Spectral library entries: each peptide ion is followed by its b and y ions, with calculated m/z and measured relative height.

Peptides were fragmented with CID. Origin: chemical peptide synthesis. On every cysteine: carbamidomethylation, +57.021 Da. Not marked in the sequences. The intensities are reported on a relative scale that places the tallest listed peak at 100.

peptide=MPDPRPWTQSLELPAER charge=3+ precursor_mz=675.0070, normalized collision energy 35
236.6293 [1] y4^2,
344.1275 [6] b3,
375.1987 [1] y3,
472.2514 [22] y4,
555.2635 [6] b9^2,
572.3038 [1] y10^2,
585.3355 [13] y5,
597.2814 [2] b5,
598.7795 [7] b10^2,
655.3215 [11] b11^2,
665.3435 [10] y11^2,
714.3781 [22] y6,
719.8428 [13] b12^2,
776.3848 [12] b13^2,
791.9205 [1] y13^2,
827.4622 [6] y7,
840.4468 [100] y14^2,
880.4134 [3] b7,
897.9603 [8] y15^2,
914.4942 [9] y8,
946.4867 [27] y16^2,
981.4611 [1] b8,
1109.5197 [1] b9,
1196.5518 [1] b10

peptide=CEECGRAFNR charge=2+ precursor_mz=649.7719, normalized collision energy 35
289.1619 [8] y2,
290.0805 [18] b2,
332.1879 [3] y5^2,
360.6986 [2] y6^2,
396.6418 [2] b6^2,
419.1231 [28] b3,
432.1604 [10] b7^2,
436.2303 [18] y3,
440.7140 [61] y7^2,
505.2353 [100] y8^2,
507.2674 [45] y4,
562.7160 [8] b9^2,
569.7565 [12] y9^2,
579.1537 [6] b4,
636.1752 [6] b5,
663.3685 [1] y5,
720.3900 [3] y6,
792.2763 [19] b6,
863.3135 [38] b7,
880.4207 [5] y7,
1009.4632 [3] y8,
1010.3818 [13] b8,
1124.4248 [38] b9

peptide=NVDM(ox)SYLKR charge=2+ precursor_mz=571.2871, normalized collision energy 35
175.1190 [11] y1,
214.1186 [16] b2,
303.2139 [8] y2,
329.1456 [11] b3,
407.2180 [29] y6^2,
416.2980 [11] y3,
464.7315 [82] y7^2,
476.1810 [5] b4,
514.2657 [42] y8^2,
563.2130 [100] b5,
579.3613 [8] y4,
666.3933 [18] y5,
726.2763 [5] b6,
813.4287 [39] y6,
839.3604 [5] b7,
928.4557 [79] y7,
967.4553 [5] b8

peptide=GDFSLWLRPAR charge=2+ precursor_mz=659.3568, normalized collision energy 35
343.2088 [4] y3,
456.2823 [1] y7^2,
499.3099 [2] y4,
573.3326 [100] y9^2,
612.3940 [1] y5,
630.8460 [2] y10^2,
798.4733 [1] y6,
975.5047 [4] b8,
1143.5946 [3] b10